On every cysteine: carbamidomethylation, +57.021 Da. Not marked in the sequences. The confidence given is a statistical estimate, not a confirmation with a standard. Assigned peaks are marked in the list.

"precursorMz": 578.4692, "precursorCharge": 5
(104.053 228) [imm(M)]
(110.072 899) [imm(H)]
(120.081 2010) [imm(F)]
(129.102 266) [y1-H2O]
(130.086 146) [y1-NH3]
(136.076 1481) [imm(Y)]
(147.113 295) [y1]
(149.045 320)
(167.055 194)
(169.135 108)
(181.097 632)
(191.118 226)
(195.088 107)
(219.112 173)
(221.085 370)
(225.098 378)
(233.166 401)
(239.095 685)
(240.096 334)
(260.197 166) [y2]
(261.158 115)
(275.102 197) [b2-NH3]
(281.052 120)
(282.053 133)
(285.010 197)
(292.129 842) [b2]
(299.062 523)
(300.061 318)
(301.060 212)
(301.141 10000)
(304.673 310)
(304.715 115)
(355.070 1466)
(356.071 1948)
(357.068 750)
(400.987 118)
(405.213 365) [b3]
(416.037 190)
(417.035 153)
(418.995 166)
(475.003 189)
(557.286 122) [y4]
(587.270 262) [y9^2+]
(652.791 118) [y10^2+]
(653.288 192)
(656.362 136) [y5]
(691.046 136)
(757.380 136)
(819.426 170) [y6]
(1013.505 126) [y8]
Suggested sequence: YQLFAFISHMGTSTMCGHYVCHIK (fairly high)
Modified residues: only the fixed ones
Formula: C129H190N34O34S4
Calculated monoisotopic mass: 2887.3067 Da
Explained intensity: 27%
From protein: Ubiquitin carboxyl-terminal hydrolase 5 (Usp5, P56399)
Observed mass: 2887.310 Da

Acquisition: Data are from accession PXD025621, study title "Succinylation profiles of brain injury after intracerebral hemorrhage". In terms of species, the sample is from Mus musculus. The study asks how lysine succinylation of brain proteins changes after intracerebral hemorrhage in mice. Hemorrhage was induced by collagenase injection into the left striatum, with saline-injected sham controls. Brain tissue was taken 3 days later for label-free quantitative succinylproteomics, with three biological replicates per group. Brain tissue lysed in urea buffer with nicotinamide and trichostatin A, trypsin-digested, succinyllysine peptides enriched with antibody beads, C18 ZipTip desalting; EASY-nLC 1200 reverse-phase gradient, Q Exactive HF(-X) data-dependent HCD, label-free quantification. The sample: strain: C57BL/6; material: brain tissue; treatment: sham (saline injection); time: 3 days after surgery; extract: succinyllysine-enriched peptides. Digestion protease: trypsin. The mass spectrometer used was Q Exactive HF, with HCD as the fragmentation method.